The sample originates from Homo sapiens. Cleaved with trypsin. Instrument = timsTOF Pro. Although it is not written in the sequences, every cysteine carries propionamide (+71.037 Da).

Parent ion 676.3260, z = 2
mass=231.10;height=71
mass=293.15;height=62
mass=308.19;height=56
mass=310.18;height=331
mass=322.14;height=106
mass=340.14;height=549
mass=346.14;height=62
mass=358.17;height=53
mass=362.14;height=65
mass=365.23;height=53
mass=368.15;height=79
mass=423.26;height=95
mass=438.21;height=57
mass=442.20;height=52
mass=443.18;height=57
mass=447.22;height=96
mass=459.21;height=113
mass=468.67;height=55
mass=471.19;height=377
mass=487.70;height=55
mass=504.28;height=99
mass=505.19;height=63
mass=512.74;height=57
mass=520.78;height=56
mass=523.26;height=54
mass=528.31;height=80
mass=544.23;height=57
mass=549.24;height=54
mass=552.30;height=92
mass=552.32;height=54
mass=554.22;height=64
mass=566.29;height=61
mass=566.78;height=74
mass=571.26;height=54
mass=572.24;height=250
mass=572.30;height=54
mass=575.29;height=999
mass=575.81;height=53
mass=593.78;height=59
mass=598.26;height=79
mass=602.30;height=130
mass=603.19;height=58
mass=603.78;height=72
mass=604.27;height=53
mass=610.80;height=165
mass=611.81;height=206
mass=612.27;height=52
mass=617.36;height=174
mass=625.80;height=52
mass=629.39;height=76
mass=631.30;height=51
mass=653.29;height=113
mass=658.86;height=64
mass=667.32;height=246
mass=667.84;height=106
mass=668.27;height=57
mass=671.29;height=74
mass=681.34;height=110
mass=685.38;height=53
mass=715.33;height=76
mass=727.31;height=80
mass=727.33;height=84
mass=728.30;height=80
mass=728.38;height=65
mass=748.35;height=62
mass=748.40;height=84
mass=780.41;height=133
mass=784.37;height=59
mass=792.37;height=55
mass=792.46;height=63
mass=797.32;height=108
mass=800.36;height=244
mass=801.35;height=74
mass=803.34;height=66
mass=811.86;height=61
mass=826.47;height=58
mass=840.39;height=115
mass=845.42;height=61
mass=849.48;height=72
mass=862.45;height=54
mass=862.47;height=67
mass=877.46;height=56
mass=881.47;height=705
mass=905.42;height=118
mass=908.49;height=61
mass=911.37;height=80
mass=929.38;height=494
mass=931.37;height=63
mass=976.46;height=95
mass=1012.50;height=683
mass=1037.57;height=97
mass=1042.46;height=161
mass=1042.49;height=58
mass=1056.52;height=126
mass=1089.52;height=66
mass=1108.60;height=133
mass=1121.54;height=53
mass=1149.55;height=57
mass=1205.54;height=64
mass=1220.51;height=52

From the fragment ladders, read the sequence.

The neutral mass calculated from the precursor m/z 676.3260 and charge 2+ is 1350.637 Da.

y series, read from the C-terminus, starting from water plus a proton (19.018):
y2 310.18: +291.16 = possibly K + Y
y3 423.26: +113.08 = L/I
y4 552.30: +129.04 = E
y5 681.34: +129.04 = E
y6 780.41: +99.07 = V
y7 881.47: +101.06 = T
y8 1012.50: +131.03 = M
y9 1149.55: +137.05 = H
From the last y ion up to MH+: 202.09 = possibly A + M, or T + T

For the b series, read from the N-terminus and start from a proton (1.007):
b ion 340.14: +339.13 = an open gap
b ion 471.19: +131.05 = M
b ion 572.24: +101.05 = T
b ion 671.29: +99.05 = V
b ion 929.38: +258.09 = a mass that would fit E + E
b ion 1042.46: +113.08 = L/I
Spacing between the final b ion and MH+ minus water: 291.17 = possibly K + Y

Sequence with mass gaps: <202.09>HMTVEEL<291.16>. L stands for leucine or isoleucine, which have the same mass.

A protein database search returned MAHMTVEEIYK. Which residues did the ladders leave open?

202.09: MA, 202.078 by calculation
291.16: YK, 291.158 by calculation
Total: 1350.631 Da calculated, 1350.637 Da from the precursor.

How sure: 99%
Marked peaks: 293.15: y(2)-NH3, 310.18: y(2), 322.14: b(3)-H2O, 340.14: b(3), 423.26: y(3), 459.21: internal-TVEE, 471.19: b(4), 512.74: b(9)-H2O++, 552.30: y(4), 554.22: b(5)-H2O, 566.29: y(9)-H2O++, 572.24: b(5), 575.29: y(9)++, 602.30: y(10)-NH3++, 610.80: y(10)++, 653.29: b(6)-H2O, 667.32: parent-H2O++, 671.29: b(6), 681.34: y(5), 780.41: y(6), 800.36: b(7), 881.47: y(7), 911.37: b(8)-H2O, 929.38: b(8), 1012.50: y(8), 1042.46: b(9), 1149.55: y(9), 1205.54: b(10)